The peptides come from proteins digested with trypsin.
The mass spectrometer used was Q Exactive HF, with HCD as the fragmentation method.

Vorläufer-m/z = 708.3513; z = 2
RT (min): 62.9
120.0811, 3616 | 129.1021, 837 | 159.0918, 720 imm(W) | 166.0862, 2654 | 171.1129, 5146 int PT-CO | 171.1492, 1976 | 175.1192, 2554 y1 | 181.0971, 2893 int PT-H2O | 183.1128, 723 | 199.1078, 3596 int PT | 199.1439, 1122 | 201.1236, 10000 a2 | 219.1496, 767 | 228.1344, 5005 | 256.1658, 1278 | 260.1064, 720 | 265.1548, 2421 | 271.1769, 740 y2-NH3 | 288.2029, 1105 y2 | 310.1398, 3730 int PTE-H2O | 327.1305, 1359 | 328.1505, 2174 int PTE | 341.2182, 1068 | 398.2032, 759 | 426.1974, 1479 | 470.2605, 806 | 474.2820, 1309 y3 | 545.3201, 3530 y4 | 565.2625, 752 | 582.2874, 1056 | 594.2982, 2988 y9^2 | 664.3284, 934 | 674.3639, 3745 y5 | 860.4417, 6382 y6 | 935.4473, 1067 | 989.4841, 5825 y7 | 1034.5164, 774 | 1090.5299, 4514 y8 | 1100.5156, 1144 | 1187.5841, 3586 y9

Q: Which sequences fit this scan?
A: DIPTEWEAWIR (0.99)

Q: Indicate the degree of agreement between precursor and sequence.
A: The theoretical m/z is 708.3513, which gives an error of 0.0 ppm.

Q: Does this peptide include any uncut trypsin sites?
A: None.

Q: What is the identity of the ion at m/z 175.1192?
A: What appears at m/z 175.1192 is y1, namely the last residue (R), charge 1+.

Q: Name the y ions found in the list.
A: y1, y2, y3, y4, y5, y6, y7, y8 and y9.